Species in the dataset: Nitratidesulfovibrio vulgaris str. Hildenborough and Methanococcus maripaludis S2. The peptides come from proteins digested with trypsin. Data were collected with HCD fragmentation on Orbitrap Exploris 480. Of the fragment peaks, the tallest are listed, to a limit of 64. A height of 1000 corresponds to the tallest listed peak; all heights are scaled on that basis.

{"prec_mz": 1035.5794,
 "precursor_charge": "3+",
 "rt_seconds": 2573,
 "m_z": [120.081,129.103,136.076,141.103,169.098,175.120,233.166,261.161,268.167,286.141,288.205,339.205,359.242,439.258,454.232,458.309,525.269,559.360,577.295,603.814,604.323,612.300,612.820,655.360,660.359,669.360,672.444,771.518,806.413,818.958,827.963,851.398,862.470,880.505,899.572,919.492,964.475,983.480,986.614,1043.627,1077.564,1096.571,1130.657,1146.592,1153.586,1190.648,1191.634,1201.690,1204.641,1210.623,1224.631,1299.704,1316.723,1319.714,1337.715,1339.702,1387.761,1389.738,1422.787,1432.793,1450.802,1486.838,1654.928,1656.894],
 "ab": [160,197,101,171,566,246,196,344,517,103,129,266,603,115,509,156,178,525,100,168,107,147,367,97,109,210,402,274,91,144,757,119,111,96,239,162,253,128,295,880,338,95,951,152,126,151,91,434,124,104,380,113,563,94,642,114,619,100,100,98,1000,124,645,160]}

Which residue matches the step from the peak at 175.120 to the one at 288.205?
Gap 113.085: leucine or isoleucine (L/I), residue mass 113.084.

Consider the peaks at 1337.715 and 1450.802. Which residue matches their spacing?
The gap comes to 113.087. The residue that fits is leucine or isoleucine (L/I), residue mass 113.084.

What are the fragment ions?
| m/z | ion |
|---|---|
| 175.120 | y1 +R |
| 288.205 | y2 +L |
| 359.242 | y3 +A |
| 458.309 | y4 +V |
| 559.360 | y5 +T |
| 672.444 | y6 +I |
| 771.518 | y7 +V |
| 899.572 | y8 +Q |
| 986.614 | y9 +S |
| 1043.627 | y10 +G |
| 1130.657 | y11 +S |
| 1201.690 | y12 +A |
| 1316.723 | y13 +D |
| 1387.761 | y14 +A |
| 1486.838 | y15 +V |
| 1654.928 | y17 +PA |
| 827.963 | y17²⁺ |
| 1422.787 | y29²⁺ |
| 261.161 | b2 +LF |
| 880.505 | b8 |
| 1153.586 | b11 +GTD |
| 577.295 | b11²⁺ |
| 1224.631 | b12 +A |
| 612.820 | b12²⁺ |
| 1337.715 | b13 +L |
| 669.360 | b13²⁺ |
| 1450.802 | b14 +I |
| 1299.704 | y13-NH3 |
| 818.958 | y17-H2O²⁺ |
| 603.814 | b12-H2O²⁺ |
| 1319.714 | b13-H2O |
| 660.359 | b13-H2O²⁺ |
| 1432.793 | b14-H2O |
| 233.166 | a2 |
| 141.103 | internal-PA-CO |
| 169.098 | internal-PA |
| 268.167 | internal-PAV |
| 286.141 | internal-VAD |
| 339.205 | internal-PAVA |
| 454.232 | internal-PAVAD |
| 525.269 | internal-PAVADA |
| 120.081 | F immonium |
| 136.076 | Y immonium |

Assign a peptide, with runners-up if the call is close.
LFIGTGKYGTDALIPAVADASGSQVITVALR
Estimated probability: 99%